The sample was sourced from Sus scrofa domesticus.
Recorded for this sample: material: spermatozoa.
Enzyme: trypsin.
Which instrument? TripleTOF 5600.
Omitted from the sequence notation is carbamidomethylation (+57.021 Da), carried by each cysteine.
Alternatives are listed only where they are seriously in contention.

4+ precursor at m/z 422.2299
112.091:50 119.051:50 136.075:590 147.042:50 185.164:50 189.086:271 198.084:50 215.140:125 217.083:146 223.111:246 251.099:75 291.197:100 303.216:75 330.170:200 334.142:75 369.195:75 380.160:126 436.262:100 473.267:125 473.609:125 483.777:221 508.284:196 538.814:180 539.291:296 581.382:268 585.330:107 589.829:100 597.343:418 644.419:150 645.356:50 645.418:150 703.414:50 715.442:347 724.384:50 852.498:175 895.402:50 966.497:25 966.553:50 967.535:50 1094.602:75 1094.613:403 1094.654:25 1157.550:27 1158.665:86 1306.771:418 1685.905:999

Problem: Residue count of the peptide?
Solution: 14 residues.

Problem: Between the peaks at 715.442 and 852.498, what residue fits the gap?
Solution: With a residue mass of 137.059, histidine (H) matches the gap of 137.056.

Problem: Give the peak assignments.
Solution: [(303.216, "y(2)+"), (644.419, "y(5)+"), (715.442, "y(6)+"), (852.498, "y(7)+"), (966.553, "y(8)+"), (483.777, "y(8)++"), (1094.602, "y(9)+"), (597.343, "y(10)++"), (1306.771, "y(11)+"), (436.262, "y(11)+++"), (508.284, "y(13)+++"), (251.099, "b(2)+"), (539.291, "y(9)-NH3++"), (223.111, "a(2)+"), (1685.905, "parent+"), (189.086, "int SE-CO"), (217.083, "int SE"), (330.170, "int SEL"), (136.075, "immonium Y")]

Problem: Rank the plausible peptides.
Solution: YSELVQNHADLLRK
Assignment confidence: very strong, 99%